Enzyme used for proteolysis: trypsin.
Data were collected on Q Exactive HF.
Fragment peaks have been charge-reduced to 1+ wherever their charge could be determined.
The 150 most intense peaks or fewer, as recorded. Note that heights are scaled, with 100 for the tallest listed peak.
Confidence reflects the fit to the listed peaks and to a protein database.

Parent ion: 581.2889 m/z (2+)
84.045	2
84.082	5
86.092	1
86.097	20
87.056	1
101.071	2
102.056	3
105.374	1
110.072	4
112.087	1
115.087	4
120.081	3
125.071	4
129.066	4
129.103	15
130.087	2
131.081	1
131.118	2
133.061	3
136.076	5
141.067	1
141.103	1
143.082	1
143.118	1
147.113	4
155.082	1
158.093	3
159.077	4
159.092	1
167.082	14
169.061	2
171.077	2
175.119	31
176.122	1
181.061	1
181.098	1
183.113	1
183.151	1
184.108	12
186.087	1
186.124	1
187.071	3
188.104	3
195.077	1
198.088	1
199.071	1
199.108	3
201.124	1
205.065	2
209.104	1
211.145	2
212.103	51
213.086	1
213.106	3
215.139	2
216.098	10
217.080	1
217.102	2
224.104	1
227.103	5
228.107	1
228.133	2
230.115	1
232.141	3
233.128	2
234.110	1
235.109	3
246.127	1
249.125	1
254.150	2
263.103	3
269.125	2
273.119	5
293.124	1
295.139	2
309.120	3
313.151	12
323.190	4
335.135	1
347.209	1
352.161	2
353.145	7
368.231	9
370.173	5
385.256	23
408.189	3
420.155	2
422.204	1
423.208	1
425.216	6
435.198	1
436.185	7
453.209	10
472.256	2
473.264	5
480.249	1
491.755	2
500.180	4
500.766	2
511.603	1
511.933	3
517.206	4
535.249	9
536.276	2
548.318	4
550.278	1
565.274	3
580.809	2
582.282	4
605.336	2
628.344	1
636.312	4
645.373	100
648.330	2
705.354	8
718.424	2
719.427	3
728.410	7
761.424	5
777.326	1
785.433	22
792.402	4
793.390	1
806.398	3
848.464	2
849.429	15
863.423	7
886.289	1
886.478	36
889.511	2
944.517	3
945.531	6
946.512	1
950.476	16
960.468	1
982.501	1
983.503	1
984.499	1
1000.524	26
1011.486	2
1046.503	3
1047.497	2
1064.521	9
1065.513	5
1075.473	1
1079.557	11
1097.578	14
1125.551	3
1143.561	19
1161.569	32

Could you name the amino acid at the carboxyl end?
Arginine (R)

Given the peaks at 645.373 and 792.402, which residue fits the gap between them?
The gap comes to 147.029. The residue that fits is methionine (M) with oxidation, residue mass 147.035.

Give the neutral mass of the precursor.
1160.563 Da, obtained as 2 × (m/z − 1.00728).

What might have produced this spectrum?
PNTGM(+15.99)PYPLR
Conf.: near certain, 99%

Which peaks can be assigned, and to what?
175.119 (y1), 385.256 (y3), 548.318 (y4), 645.373 (y5), 323.190 (y5^2), 792.402 (y6), 849.429 (y7), 425.216 (y7^2), 950.476 (y8), 1064.521 (y9), 212.103 (b2), 313.151 (b3), 370.173 (b4), 517.206 (b5), 777.326 (b7), 158.093 (y1-NH3), 368.231 (y3-NH3), 628.344 (y5-NH3), 728.410 (y6-CH4SO), 785.433 (y7-CH4SO), 886.478 (y8-CH4SO), 1000.524 (y9-CH4SO), 1046.503 (y9-H2O), 195.077 (b2-NH3), 295.139 (b3-H2O), 352.161 (b4-H2O), 353.145 (b4-NH3), 453.209 (b5-CH4SO), 500.180 (b5-NH3), 184.108 (a2), 1161.569 (parent), 131.081 (internal-TG-CO), 141.067 (internal-TG-H2O), 159.077 (internal-TG), 183.151 (internal-PL-CO), 188.104 (internal-NT-CO), 198.088 (internal-NT-H2O), 205.065 (internal-GM(+15.99)), 211.145 (internal-PL), 216.098 (internal-NT), 273.119 (internal-NTG), 420.155 (internal-NTGM(+15.99)), 86.097 (immonium L/I), 87.056 (immonium N), 112.087 (immonium R-NH3), 136.076 (immonium Y), 176.122 (y1 M+1), 213.106 (b2 M+1), 217.102 (internal-NT M+1), 1047.497 (y9-H2O M+1)

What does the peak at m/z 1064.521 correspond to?
m/z 1064.521 is assigned as y9, that is, the last 9 residues (NTGMPYPLR), charge 1+.

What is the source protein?
Biotin carboxylase (SMACR_09567, A0A8S8ZG96), residues 1450 to 1459.

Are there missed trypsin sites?
None present.

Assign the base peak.
m/z 645.373 is labelled y5, which refers to the last 5 residues (PYPLR), charge 1+.